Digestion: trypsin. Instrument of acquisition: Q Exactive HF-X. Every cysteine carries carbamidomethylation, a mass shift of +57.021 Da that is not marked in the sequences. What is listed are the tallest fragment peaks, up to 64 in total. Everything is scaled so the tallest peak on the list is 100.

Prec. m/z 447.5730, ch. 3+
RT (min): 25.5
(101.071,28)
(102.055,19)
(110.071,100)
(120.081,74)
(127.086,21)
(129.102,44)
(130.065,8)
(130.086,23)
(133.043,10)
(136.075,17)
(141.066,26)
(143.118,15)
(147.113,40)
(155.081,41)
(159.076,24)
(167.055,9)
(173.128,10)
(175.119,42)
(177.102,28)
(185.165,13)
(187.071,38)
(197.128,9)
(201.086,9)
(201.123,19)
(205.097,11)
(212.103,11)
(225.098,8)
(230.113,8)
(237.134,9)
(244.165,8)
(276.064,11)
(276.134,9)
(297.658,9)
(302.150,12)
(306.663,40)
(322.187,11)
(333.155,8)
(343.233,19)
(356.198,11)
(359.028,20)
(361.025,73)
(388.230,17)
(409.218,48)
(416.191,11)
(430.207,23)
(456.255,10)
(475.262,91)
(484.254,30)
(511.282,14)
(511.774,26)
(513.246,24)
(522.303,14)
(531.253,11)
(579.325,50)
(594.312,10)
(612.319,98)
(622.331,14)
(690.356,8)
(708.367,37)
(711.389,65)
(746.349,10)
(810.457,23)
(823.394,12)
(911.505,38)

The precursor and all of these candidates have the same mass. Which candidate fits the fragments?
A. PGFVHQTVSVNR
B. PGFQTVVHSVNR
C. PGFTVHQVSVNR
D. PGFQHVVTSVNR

Select B (PGFQTVVHSVNR). The matched b and y ions number 6 for A, 15 for B, 6 for C and 9 for D.

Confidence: 99%
Labelled peaks: immonium H = 110.071, y5 = 612.319, y4 = 475.262, immonium F = 120.081, y6 = 711.389, y1 = 175.119, b2 = 155.081, y5++ = 306.663, y8 = 911.505, internal-GF-CO = 177.102, immonium Q = 101.071, y9-NH3++ = 511.774, b5-H2O = 513.246, y7 = 810.457, b4 = 430.207, a2 = 127.086, internal-TV = 201.123, y3 = 388.230, y11++ = 622.331, y9-H2O++ = 511.282, b3 = 302.150, b5 = 531.253, y6++ = 356.198, internal-QT-H2O = 212.103, internal-GF = 205.097, y5-H2O = 594.312, internal-TV-CO = 173.128, y8++ = 456.255, internal-FQ = 276.134, internal-VH = 237.134, y5-H2O++ = 297.658, internal-QT = 230.113, internal-GFQ = 333.155, internal-HS = 225.098